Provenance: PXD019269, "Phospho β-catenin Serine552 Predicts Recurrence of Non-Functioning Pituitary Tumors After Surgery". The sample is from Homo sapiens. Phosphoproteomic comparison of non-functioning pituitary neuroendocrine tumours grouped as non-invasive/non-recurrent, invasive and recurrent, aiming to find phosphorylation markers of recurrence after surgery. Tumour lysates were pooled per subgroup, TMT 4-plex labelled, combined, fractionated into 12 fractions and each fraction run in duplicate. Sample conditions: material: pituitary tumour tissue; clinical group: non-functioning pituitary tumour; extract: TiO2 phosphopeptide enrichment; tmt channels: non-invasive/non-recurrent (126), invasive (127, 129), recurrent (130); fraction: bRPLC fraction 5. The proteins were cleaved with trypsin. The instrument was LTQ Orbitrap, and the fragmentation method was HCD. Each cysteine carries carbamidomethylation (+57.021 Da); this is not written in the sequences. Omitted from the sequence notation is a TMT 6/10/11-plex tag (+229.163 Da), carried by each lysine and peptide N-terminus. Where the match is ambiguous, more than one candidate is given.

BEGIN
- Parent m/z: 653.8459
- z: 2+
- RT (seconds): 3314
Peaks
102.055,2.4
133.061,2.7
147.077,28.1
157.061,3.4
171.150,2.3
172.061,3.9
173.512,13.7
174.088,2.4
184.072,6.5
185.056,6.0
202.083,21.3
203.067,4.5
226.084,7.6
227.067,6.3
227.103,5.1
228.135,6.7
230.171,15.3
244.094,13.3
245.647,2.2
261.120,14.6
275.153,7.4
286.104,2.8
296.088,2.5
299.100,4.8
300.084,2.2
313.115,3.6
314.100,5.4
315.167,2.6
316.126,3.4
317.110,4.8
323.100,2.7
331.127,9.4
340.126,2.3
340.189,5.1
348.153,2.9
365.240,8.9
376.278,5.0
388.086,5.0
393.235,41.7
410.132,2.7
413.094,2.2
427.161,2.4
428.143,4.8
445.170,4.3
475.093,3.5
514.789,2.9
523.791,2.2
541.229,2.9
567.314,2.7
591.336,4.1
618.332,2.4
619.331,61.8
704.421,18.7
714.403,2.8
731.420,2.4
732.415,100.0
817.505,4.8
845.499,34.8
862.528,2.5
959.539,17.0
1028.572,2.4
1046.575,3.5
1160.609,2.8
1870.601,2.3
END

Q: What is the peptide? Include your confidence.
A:
1) YPEIINSNQ (very high, 99%)

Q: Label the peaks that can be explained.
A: 147.077 y1, 261.120 y2, 348.153 y3, 393.235 b1, 619.331 b3, 732.415 b4, 845.499 b5, 959.539 b6, 1046.575 b7, 1160.609 b8, 244.094 y2-NH3, 331.127 y3-NH3, 445.170 y4-NH3, 714.403 b4-H2O, 1028.572 b7-H2O, 365.240 a1, 591.336 a3, 704.421 a4, 817.505 a5, 174.088 internal NS-CO, 184.072 internal NS-H2O, 202.083 internal NS, 227.103 internal PE, 228.135 internal IN, 315.167 internal INS, 316.126 internal NSN, 340.189 internal PEI, 567.314 internal PEIIN, 102.055 immonium E, 230.171 tag ion

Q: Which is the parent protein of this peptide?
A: Secretogranin-2 (SCG2, P13521), residues 515 to 523.